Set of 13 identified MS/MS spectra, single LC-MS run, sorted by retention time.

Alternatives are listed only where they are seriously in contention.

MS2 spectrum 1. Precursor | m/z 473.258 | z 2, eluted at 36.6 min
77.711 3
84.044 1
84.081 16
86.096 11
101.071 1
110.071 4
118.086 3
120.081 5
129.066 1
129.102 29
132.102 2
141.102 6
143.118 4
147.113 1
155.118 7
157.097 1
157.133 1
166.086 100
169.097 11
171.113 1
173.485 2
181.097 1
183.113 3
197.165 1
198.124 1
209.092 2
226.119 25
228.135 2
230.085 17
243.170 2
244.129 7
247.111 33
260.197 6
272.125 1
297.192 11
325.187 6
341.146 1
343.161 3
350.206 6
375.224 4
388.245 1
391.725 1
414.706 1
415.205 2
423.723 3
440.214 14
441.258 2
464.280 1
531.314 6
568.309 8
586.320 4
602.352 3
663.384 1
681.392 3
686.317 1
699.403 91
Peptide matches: {"VM(+15.99)PAGVDKI": "99%"}
Modifications: oxidation on M2
Calculated monoisotopic mass: 944.5001 Da
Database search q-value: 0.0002
Labelled peaks: immonium K-NH3 (84.081); immonium L/I (86.096); y1 (132.102); b2-CH4SO (183.113); PAG internal (226.119); AGV internal (228.135); y2-NH3 (243.170); b2 (247.111); y2 (260.197); GVD internal (272.125); PAGV internal (325.187); AGVD internal (343.161); y7^2+ (350.206); y3 (375.224); y8-CH4SO^2+ (391.725); b4 (415.205); y8^2+ (423.723); PAGVD internal (440.214); precursor-CH4SO^2+ (441.258); y5 (531.314); PAGVDK internal (568.309); y6 (602.352); y7-H2O (681.392); b7 (686.317); y7 (699.403)

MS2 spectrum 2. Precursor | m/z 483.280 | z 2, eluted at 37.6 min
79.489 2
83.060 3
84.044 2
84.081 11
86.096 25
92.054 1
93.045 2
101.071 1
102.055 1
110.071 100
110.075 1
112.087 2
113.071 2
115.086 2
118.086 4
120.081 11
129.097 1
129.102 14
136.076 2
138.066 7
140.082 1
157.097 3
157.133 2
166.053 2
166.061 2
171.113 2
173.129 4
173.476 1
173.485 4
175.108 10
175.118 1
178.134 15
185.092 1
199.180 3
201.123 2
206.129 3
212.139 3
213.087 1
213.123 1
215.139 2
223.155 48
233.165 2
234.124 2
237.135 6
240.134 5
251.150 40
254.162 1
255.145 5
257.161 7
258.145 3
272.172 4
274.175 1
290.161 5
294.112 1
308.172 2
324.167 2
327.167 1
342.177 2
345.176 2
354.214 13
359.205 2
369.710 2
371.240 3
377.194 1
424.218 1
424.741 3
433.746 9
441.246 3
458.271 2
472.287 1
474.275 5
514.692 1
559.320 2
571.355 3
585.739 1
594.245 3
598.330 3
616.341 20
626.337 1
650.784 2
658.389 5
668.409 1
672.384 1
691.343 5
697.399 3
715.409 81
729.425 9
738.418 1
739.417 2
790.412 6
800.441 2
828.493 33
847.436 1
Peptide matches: {"HLGSLSPRV": "99%"}
Modifications: none
Calculated monoisotopic mass: 964.5454 Da
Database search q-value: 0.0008
Labelled peaks: immonium L/I (86.096); immonium H (110.071); immonium R-NH3 (112.087); y1 (118.086); SP-CO internal (157.097); LG internal (171.113); SL-CO internal (173.129); SP internal (185.092); SL internal (201.123); a2 (223.155); LGS-H2O internal (240.134); b2 (251.150); PR internal (254.162); y2-NH3 (257.161); LGS internal (258.145); b3-H2O (290.161); b3 (308.172); GSLS internal (345.176); y3-NH3 (354.214); y3 (371.240); b4-H2O (377.194); b8^2+ (424.741); y4-NH3 (441.246); y4 (458.271); precursor-H2O^2+ (474.275); y5 (571.355); y6 (658.389); y7-H2O (697.399); y7 (715.409); y8 (828.493)

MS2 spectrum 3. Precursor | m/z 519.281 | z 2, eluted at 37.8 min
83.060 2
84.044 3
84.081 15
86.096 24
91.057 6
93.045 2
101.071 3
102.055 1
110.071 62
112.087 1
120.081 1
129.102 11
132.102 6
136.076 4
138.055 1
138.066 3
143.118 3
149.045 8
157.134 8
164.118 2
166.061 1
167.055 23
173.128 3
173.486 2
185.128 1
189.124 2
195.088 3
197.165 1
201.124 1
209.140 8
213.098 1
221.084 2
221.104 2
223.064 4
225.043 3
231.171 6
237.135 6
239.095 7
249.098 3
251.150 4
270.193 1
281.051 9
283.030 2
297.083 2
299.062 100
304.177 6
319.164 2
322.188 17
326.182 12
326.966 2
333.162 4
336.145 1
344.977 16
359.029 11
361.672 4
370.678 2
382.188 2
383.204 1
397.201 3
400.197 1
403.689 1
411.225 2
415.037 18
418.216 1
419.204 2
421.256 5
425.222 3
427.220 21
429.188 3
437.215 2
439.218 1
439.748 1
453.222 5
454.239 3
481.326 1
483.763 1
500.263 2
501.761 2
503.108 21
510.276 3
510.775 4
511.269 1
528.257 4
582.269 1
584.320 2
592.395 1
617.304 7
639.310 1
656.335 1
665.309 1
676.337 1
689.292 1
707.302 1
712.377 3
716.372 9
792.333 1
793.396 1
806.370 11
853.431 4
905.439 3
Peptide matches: {"ALHVYQHGL": "99%"}
Modifications: none
Calculated monoisotopic mass: 1036.5454 Da
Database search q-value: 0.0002
Labelled peaks: immonium Q-NH3 (84.044); immonium L/I (86.096); immonium Q (101.071); immonium H (110.071); y1 (132.102); immonium Y (136.076); a2 (157.134); b2 (185.128); y2 (189.124); b3-H2O (304.177); b3 (322.188); y3 (326.182); HVY internal (400.197); b4 (421.256); b7^2+ (425.222); y7^2+ (427.220); YQH internal (429.188); y4-NH3 (437.215); y4 (454.239); y8^2+ (483.763); precursor-H2O^2+ (510.276); HVYQ internal (528.257); b5 (584.320); y5 (617.304); b6 (712.377); y6 (716.372); y7 (853.431)

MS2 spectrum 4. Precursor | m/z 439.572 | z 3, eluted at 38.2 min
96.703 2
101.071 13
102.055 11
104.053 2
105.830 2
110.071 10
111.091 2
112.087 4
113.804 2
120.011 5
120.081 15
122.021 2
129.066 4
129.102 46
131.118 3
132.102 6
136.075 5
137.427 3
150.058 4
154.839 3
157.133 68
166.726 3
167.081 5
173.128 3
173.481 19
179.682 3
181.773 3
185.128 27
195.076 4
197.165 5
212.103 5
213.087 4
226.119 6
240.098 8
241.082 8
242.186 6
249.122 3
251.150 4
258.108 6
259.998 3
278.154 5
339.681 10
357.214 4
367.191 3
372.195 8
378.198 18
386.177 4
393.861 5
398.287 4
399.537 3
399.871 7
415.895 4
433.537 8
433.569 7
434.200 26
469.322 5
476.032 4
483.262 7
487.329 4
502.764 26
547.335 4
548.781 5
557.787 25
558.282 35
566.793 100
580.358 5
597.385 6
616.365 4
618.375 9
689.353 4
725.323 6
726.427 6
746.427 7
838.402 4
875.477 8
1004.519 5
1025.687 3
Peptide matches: {"ALQEEQARLKM": "99%"}
Modifications: none
Calculated monoisotopic mass: 1315.6918 Da
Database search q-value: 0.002
Labelled peaks: immonium Q (101.071); immonium E (102.055); immonium M (104.053); immonium R-NH3 (112.087); y1 (150.058); a2 (157.133); b2 (185.128); QE-H2O internal (240.098); LK internal (242.186); QE internal (258.108); y2 (278.154); y9^3+ (378.198); RLK internal (398.287); y10^3+ (415.895); precursor-H2O^3+ (433.569); ARLK internal (469.322); y8^2+ (502.764); y4 (547.335); y9-H2O^2+ (557.787); y9-NH3^2+ (558.282); y9^2+ (566.793); y5 (618.375); y6 (746.427); y7 (875.477); y8 (1004.519)

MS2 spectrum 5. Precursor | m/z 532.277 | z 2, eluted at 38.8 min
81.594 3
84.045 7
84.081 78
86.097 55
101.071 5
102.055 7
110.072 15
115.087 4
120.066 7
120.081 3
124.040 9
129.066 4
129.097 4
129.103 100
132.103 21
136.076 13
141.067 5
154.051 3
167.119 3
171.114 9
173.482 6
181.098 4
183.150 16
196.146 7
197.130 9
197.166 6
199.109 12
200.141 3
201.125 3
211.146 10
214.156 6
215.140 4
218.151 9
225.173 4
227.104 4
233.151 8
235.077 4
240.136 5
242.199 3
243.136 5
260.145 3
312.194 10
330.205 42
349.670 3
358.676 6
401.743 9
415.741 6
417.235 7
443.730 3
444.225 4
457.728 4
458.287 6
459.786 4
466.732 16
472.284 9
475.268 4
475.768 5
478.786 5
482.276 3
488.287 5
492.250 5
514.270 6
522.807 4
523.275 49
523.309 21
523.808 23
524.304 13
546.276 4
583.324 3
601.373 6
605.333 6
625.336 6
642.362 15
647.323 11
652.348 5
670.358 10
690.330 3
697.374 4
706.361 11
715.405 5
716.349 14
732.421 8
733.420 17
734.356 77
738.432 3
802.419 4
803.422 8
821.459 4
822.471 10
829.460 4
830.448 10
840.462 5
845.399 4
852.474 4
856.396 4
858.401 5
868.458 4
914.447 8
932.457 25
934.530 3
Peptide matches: {"RIM(+15.99)ETSPTL": "99%"}
Modifications: oxidation on M3
Calculated monoisotopic mass: 1062.5379 Da
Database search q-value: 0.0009
Labelled peaks: immonium E-H2O (84.045); immonium L/I (86.097); immonium E (102.055); y1 (132.103); y2-H2O (215.140); y2 (233.151); a2 (242.199); y3-H2O (312.194); y3 (330.205); b6-H2O^2+ (358.676); b3 (417.235); b8-H2O^2+ (457.728); b8^2+ (466.732); b4-CH4SO (482.276); precursor-H2O^2+ (523.275); b4 (546.276); b5-CH4SO (583.324); b5 (647.323); b6-CH4SO (670.358); a6 (706.361); b6-H2O (716.349); b6 (734.356); b8-CH4SO (868.458); b8-H2O (914.447); b8 (932.457)

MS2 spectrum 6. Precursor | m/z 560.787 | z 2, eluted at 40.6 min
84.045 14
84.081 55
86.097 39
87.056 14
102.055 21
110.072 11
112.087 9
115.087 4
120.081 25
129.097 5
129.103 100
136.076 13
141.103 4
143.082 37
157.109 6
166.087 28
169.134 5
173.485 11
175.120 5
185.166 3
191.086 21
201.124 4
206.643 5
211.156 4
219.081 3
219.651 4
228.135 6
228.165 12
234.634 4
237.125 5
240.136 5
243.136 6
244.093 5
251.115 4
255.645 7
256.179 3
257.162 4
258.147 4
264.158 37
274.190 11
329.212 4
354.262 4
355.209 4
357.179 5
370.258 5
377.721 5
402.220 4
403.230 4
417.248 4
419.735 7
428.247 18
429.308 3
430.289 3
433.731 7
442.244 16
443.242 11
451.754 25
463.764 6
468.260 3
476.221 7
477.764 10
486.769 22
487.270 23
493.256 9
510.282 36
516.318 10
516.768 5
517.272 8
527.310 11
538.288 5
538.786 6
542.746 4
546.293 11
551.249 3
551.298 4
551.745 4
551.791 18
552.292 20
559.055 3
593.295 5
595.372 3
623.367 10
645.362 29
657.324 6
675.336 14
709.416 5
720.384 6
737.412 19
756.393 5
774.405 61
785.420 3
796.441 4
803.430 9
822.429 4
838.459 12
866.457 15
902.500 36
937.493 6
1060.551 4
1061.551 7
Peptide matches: {"SMKEELERV": "99%"}
Modifications: none
Calculated monoisotopic mass: 1119.5594 Da
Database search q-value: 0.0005
Labelled peaks: immonium E-H2O (84.045); immonium K-NH3 (84.081); immonium L/I (86.097); immonium E (102.055); immonium R-NH3 (112.087); a2 (191.086); b2 (219.081); y2-H2O (256.179); y2-NH3 (257.162); y2 (274.190); y3 (403.230); y7-NH3^2+ (443.242); y7^2+ (451.754); b4 (476.221); y4 (516.318); y8^2+ (517.272); precursor-H2O^2+ (551.791); precursor-H2O^2+ isotope (552.292); y5 (645.362); y6-H2O (756.393); y6 (774.405); y7 (902.500)

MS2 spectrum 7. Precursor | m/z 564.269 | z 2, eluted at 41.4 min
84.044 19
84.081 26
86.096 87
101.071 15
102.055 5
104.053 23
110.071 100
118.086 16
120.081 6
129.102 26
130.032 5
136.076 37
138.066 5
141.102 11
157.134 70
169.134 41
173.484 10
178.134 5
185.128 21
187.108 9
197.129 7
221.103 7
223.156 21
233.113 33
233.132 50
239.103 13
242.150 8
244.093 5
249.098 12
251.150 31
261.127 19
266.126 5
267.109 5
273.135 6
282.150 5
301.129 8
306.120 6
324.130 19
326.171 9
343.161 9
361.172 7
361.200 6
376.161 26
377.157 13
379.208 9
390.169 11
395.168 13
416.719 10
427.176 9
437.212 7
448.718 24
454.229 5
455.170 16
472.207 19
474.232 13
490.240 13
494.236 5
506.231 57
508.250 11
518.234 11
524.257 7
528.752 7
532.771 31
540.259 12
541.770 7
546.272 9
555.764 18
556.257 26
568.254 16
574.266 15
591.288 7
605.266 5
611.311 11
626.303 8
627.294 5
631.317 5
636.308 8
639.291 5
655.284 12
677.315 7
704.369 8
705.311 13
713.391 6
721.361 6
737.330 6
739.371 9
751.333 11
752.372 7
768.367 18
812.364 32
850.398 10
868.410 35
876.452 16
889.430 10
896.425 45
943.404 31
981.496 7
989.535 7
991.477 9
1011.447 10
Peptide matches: {"ALMGEHIHYG": "99%"}
Modifications: none
Calculated monoisotopic mass: 1126.5230 Da
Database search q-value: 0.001
Labelled peaks: immonium E-H2O (84.044); immonium L/I (86.096); immonium E (102.055); immonium M (104.053); immonium H (110.071); immonium Y (136.076); a2 (157.134); b2 (185.128); y2 (239.103); GEH-H2O internal (306.120); GEH internal (324.130); y3 (376.161); GEHI internal (437.212); MGEH internal (455.170); y8^2+ (472.207); y9^2+ (528.752); precursor-NH3^2+ (555.764); y5 (626.303); b6 (639.291); y6-H2O (737.330); b7 (752.372); y7 (812.364); b8 (889.430); y8 (943.404)
Probably co-isolated: M(+15.99)LEQHLQDV/2 at m/z 564.77, with y1 (118.086); y2 (233.113); b2 (261.127); y3 (361.172); b3 (390.169); y5 (611.311); b5 (655.284); y6 (739.371); b6 (768.367); y7 (868.410); b7 (896.425); y8 (981.496); b8 (1011.447)

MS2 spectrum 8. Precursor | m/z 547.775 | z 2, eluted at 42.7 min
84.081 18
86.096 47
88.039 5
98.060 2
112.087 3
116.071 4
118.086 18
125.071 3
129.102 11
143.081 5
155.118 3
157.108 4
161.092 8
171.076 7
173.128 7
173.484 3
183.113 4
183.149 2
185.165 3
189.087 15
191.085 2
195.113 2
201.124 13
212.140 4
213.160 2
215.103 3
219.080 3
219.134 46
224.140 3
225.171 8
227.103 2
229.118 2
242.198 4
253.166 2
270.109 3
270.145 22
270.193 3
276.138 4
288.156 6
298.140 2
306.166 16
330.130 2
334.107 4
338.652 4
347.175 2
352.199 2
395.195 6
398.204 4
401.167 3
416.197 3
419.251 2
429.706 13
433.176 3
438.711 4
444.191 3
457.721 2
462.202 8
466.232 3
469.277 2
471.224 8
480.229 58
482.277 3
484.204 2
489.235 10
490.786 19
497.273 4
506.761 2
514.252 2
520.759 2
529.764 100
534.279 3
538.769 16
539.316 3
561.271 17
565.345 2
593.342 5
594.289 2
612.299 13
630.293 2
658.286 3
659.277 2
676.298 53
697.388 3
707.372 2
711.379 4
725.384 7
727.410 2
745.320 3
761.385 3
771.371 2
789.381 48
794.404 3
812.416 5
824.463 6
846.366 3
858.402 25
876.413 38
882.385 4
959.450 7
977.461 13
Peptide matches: {"KM(+15.99)ADVDISTV": "99%"}
Modifications: oxidation on M2
Calculated monoisotopic mass: 1093.5325 Da
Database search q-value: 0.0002
Labelled peaks: immonium K-NH3 (84.081); immonium L/I (86.096); immonium D (88.039); y1 (118.086); ST-CO internal (161.092); ST-H2O internal (171.076); ST internal (189.087); M(+15.99)A-CO internal (191.085); y2-H2O (201.124); b2-CH4SO (212.140); DV internal (215.103); M(+15.99)A internal (219.080); y2 (219.134); DI internal (229.118); b2 (276.138); y3-H2O (288.156); y3 (306.166); DVD internal (330.130); M(+15.99)AD internal (334.107); b6^2+ (338.652); b3 (347.175); b7^2+ (395.195); b4-CH4SO (398.204); ADVD internal (401.167); y4 (419.251); b8-H2O^2+ (429.706); M(+15.99)ADV internal (433.176); b8^2+ (438.711); b4-H2O (444.191); b4 (462.202); b9-H2O^2+ (480.229); b9^2+ (489.235); b5-CH4SO (497.273); y5 (534.279); precursor-H2O^2+ (538.769); b5 (561.271); b6-CH4SO (612.299); b6-H2O (658.286); b6-NH3 (659.277); b6 (676.298); b7-CH4SO (725.384); a7 (761.385); b7-H2O (771.371); b7 (789.381); b8-CH4SO (812.416); b8-H2O (858.402); b8 (876.413); b9-H2O (959.450); b9 (977.461)

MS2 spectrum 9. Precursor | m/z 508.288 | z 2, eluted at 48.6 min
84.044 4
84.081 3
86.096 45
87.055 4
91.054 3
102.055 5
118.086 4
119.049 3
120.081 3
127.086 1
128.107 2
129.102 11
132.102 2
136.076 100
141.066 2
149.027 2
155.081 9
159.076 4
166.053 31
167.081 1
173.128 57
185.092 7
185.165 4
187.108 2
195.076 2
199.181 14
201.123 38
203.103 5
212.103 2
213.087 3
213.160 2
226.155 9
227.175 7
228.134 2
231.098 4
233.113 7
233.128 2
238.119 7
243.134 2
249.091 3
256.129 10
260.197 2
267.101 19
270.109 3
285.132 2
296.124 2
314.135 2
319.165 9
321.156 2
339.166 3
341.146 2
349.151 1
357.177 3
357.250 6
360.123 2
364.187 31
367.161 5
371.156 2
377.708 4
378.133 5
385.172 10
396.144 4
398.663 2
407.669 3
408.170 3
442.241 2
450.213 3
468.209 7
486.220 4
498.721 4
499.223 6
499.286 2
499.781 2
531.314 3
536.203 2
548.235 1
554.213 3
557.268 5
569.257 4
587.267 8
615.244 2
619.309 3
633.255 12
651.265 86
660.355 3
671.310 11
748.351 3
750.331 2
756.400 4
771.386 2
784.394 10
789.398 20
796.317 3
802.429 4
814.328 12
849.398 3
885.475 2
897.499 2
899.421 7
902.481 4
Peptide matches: {"LLEESSPKL": "90%"}
Modifications: none
Calculated monoisotopic mass: 1014.5597 Da
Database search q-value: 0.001
Labelled peaks: immonium E-H2O (84.044); immonium K-NH3 (84.081); immonium L/I (86.096); immonium E (102.055); y1 (132.102); a2 (199.181); b2 (227.175); y2 (260.197); y3 (357.250); precursor-H2O^2+ (499.286); y5 (531.314); y6 (660.355); y7-H2O (771.386); y7 (789.398); y8 (902.481)
Probably co-isolated: RLGDDNIDV/2 at m/z 508.75, with y1 (118.086); y2 (233.113); b4 (442.241); b5 (557.268); b6 (671.310); b7 (784.394); b8 (899.421)

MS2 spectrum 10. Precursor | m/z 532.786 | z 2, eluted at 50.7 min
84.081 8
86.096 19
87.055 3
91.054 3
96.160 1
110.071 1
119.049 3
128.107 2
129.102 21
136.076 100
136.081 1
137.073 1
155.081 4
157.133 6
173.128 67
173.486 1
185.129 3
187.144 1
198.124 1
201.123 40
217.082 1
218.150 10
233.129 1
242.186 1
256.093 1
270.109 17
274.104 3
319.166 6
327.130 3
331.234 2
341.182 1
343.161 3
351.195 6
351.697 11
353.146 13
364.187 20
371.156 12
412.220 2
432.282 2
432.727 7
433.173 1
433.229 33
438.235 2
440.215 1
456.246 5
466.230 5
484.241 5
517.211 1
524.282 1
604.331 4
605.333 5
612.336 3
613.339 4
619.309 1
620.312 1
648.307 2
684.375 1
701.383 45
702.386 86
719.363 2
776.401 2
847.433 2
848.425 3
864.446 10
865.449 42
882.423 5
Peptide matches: {"SLYPGDTIKA": "99%"}
Modifications: none
Calculated monoisotopic mass: 1063.5550 Da
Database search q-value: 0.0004
Labelled peaks: immonium K-NH3 (84.081); immonium L/I (86.096); immonium Y (136.076); PG internal (155.081); a2 (173.128); b2 (201.123); DT internal (217.082); y2 (218.150); IK internal (242.186); GDT-H2O internal (256.093); PGD internal (270.109); GDT internal (274.104); y3 (331.234); y7^2+ (351.195); b3 (364.187); PGDT internal (371.156); y4 (432.282); y8^2+ (432.727); YPGD internal (433.173); PGDTI internal (484.241); y6 (604.331); PGDTIK internal (612.336); y7 (701.383); y8 (864.446)

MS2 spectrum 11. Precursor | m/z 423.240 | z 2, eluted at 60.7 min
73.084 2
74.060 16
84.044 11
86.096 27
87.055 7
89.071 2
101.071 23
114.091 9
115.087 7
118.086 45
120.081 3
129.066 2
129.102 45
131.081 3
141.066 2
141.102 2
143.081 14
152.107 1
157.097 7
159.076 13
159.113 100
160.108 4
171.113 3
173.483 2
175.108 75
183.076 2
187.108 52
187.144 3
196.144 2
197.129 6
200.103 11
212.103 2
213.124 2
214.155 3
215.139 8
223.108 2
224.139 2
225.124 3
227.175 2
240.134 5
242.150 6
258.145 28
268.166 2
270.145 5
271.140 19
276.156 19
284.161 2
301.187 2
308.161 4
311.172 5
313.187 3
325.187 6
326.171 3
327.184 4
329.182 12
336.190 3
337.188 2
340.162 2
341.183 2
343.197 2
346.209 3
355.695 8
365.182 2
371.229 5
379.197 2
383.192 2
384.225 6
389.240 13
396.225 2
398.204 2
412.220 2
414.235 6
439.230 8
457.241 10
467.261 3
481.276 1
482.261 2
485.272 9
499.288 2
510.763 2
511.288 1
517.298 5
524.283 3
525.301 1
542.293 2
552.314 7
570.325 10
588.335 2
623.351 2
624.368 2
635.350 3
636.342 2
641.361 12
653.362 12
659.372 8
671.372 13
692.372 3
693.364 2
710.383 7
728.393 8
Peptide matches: {"SVAAQLTGV": "95%"}
Modifications: none
Calculated monoisotopic mass: 844.4654 Da
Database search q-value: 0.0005
Labelled peaks: immonium T (74.060); immonium Q-NH3 (84.044); immonium L/I (86.096); immonium Q (101.071); AA-CO internal (115.087); y1 (118.086); TG-CO internal (131.081); TG-H2O internal (141.066); AA internal (143.081); y2-H2O (157.097); TG internal (159.076); a2 (159.113); VA internal (171.113); y2 (175.108); b2 (187.108); LT-CO internal (187.144); LT-H2O internal (197.129); AQ internal (200.103); QL-CO internal (214.155); LT internal (215.139); b3-H2O (240.134); QL internal (242.150); b3 (258.145); AAQ internal (271.140); y3 (276.156); a4 (301.187); b4-H2O (311.172); AQL internal (313.187); QLT-H2O internal (325.187); b4 (329.182); QLT internal (343.197); y4-H2O (371.229); AAQL internal (384.225); y4 (389.240); precursor-H2O^2+ (414.235); b5-H2O (439.230); b5 (457.241); y5-H2O (499.288); y5 (517.298); b6-H2O (552.314); b6 (570.325); y6 (588.335); y7-H2O (641.361); b7-H2O (653.362); y7 (659.372); b7 (671.372); b8-H2O (710.383); b8 (728.393)

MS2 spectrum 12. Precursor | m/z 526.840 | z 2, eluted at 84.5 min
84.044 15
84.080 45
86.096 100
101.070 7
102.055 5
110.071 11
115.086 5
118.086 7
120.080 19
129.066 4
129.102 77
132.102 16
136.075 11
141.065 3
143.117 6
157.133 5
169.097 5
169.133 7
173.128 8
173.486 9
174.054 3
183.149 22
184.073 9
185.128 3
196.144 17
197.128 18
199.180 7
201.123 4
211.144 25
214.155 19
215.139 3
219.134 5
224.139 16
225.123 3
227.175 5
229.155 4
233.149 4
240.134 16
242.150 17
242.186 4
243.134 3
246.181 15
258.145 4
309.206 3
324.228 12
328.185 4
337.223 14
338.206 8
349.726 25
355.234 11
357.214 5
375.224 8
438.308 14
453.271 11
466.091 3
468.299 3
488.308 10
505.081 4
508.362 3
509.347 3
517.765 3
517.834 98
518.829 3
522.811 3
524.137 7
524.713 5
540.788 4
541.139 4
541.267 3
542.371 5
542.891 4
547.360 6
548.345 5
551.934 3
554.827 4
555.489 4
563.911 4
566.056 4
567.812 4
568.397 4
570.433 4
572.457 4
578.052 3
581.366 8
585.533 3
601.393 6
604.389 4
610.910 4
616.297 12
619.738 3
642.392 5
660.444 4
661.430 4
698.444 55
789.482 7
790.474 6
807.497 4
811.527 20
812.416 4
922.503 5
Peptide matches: {"QLLPLLEKV": "99%"}
Modifications: none
Calculated monoisotopic mass: 1051.6641 Da
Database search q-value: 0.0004
Labelled peaks: immonium E-H2O (84.044); immonium K-NH3 (84.080); immonium L/I (86.096); a1 (101.070); immonium E (102.055); y1 (118.086); LP-CO internal (183.149); LL-CO internal (199.180); LP internal (211.144); a2 (214.155); LE-CO internal (215.139); b2-H2O (224.139); b2-NH3 (225.123); LL internal (227.175); y2-NH3 (229.155); EK-H2O internal (240.134); b2 (242.150); LE internal (243.134); y2 (246.181); EK internal (258.145); LLP internal (324.228); b3-H2O (337.223); b3-NH3 (338.206); y6^2+ (349.726); b3 (355.234); y3-H2O (357.214); y3 (375.224); PLLE internal (453.271); b8^2+ (468.299); y4 (488.308); precursor-H2O^2+ (517.834); b5-H2O (547.360); b5-NH3 (548.345); PLLEK internal (581.366); y5 (601.393); b6-H2O (660.444); b6-NH3 (661.430); y6 (698.444); b7-H2O (789.482); b7-NH3 (790.474); b7 (807.497); y7 (811.527)

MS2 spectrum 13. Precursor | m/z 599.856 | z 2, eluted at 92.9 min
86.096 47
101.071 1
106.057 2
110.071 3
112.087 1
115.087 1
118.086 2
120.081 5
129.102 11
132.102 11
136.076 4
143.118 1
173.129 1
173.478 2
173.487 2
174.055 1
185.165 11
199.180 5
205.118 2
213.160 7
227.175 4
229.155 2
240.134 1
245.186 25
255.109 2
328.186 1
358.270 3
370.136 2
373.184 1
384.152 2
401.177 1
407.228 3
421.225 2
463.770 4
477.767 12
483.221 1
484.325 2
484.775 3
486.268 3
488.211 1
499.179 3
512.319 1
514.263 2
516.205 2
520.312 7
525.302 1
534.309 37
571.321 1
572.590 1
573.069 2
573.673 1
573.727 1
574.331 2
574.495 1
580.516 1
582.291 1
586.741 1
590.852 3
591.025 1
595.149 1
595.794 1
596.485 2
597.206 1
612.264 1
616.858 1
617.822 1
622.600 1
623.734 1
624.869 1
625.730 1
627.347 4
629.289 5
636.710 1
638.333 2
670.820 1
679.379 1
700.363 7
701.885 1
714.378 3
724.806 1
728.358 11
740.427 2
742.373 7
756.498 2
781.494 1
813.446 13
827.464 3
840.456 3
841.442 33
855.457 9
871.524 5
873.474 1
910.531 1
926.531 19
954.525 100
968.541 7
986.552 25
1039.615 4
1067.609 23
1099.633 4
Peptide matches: {"VLDDRELLLL": "99%"}
Modifications: none
Calculated monoisotopic mass: 1197.6969 Da
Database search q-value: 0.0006
Labelled peaks: immonium L/I (86.096); immonium R-NH3 (112.087); y1 (132.102); a2 (185.165); b2 (213.160); y2-H2O (227.175); y2 (245.186); b3 (328.186); y3 (358.270); DRE internal (401.177); b7^2+ (421.225); b8^2+ (477.767); y8-H2O^2+ (484.775); RELL internal (512.319); DREL internal (514.263); DDRE internal (516.205); b9-H2O^2+ (525.302); b9^2+ (534.309); b5-NH3 (582.291); precursor-H2O^2+ (590.852); a6 (700.363); b6 (728.358); y6 (756.498); a7 (813.446); b7 (841.442); y7 (871.524); a8 (926.531); b8 (954.525); y8-H2O (968.541); y8 (986.552); a9 (1039.615); b9 (1067.609); y9 (1099.633)

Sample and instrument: Derived from Homo sapiens. Sample conditions: run type: fraction series; strain: SK-N-MC expressing HLA-A*02:01; material: cells; health: Ewing sarcoma; treatment: interferon gamma; dose: 100 IU/mL; time: 24 h; extract: HLA class I peptides (bb7.2 immunoprecipitation); fraction: 6. A protease was not used on the sample before the peptides were measured. The fragmentation method was HCD, and the measurements were made on Orbitrap Fusion.